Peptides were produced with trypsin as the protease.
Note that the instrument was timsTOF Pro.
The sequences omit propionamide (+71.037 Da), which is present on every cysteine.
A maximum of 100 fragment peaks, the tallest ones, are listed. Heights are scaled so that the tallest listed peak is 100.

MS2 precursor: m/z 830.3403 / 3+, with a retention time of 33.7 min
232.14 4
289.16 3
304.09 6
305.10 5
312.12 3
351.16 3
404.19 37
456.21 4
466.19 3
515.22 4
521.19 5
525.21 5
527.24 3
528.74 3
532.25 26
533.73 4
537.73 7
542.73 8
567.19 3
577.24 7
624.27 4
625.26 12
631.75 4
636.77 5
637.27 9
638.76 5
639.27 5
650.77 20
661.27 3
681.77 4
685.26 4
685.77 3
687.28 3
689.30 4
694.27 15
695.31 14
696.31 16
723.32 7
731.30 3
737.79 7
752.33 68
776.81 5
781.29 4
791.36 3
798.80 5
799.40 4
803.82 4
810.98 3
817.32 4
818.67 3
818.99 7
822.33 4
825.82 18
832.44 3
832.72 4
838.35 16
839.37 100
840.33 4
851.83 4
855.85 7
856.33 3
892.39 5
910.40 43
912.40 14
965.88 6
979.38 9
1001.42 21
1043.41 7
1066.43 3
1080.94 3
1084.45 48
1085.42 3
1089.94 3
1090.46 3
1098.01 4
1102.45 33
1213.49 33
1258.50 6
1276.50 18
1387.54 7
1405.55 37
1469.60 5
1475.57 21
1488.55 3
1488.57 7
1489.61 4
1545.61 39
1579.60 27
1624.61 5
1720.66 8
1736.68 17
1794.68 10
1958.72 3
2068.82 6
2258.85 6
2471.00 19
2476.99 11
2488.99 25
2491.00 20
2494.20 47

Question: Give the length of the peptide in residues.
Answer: The peptide is 22 residues long.

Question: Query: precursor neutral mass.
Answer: It is 2487.999 Da, since (m/z − 1.00728) × 3 gives that value.

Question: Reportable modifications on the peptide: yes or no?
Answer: No, nothing to report.

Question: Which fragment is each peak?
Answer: 232.14 = y2, 404.19 = y4, 532.25 = y5, 695.31 = y6, 752.33 = y7, 839.37 = y8, 910.40 = y9, 1084.45 = y10, 542.73 = y10^2+, 1213.49 = y11, 1387.54 = y12, 694.27 = y12^2+, 1488.57 = y13, 312.12 = b2, 466.19 = b4, 624.27 = b6, 723.32 = b7, 838.35 = b8, 1001.42 = b9, 1102.45 = b10, 1276.50 = b11, 638.76 = b11^2+, 1405.55 = b12, 1579.60 = b13, 825.82 = b14^2+, 1794.68 = b16, 979.38 = b17^2+, 1043.41 = b18^2+, 515.22 = y5-NH3, 822.33 = y8-NH3, 892.39 = y9-H2O, 1066.43 = y10-H2O, 533.73 = y10-H2O^2+, 685.26 = y12-H2O^2+, 817.32 = y14-H2O^2+, 1080.94 = y20-NH3^2+, 1258.50 = b11-H2O, 781.29 = b13-H2O^2+, 2068.82 = b18-NH3, 2488.99 = parent, 304.09 = internal CE

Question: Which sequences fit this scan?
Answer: CHPGTGVDYTCECASGYQGDGR (99%)

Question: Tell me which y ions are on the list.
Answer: y2, y4, y5, y6, y7, y8, y9, y10, y11, y12 and y13.

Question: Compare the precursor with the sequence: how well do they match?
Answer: The m/z should be 830.3353 in theory, so the error is +6.0 ppm.

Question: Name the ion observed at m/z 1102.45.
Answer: m/z 1102.45, ion b10, the first 10 residues (CHPGTGVDYT), charge 1+.